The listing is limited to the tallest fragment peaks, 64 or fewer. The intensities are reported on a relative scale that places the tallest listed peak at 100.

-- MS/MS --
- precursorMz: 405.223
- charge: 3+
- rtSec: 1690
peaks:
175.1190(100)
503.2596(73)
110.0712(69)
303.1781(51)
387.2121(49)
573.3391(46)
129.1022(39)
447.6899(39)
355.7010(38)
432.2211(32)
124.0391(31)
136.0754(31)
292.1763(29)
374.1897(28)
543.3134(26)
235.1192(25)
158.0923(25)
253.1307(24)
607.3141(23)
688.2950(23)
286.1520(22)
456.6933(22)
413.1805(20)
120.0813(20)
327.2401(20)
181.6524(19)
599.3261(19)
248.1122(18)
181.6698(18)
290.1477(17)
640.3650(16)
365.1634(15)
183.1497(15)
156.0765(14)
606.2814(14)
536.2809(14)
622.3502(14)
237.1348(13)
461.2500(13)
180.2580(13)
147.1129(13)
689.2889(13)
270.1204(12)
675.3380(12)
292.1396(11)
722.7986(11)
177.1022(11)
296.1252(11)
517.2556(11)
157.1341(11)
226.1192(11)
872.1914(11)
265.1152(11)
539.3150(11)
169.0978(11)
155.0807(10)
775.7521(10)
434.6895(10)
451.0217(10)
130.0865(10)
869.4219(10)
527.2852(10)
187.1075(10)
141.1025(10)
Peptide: KVVPDTAAEQR
Certainty: 99%
Formula: C51H88N16O18 | Source protein: Exodeoxyribonuclease 7 large subunit (xseA, P9WF31) | Position in protein: 264-274 | Taxon: Mycobacterium tuberculosis | Precursor neutral mass: 1212.647 Da | Residues whose order the peaks leave open: K1-V3, P4-D5
Explained peaks:
- 175.1190: y1
- 303.1781: y2
- 432.2211: y3
- 503.2596: y4
- 675.3380: y6
- 327.2401: b3
- 539.3150: b5
- 640.3650: b6
- 158.0923: y1-NH3
- 286.1520: y2-NH3
- 869.4219: y8-H2O
- 622.3502: b6-H2O

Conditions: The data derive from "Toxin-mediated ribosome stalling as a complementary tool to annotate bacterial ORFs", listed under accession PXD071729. Sample: Mycobacterium tuberculosis H37Rv. Peptides were produced with trypsin as the protease. Measurements were performed with Orbitrap Eclipse as the instrument.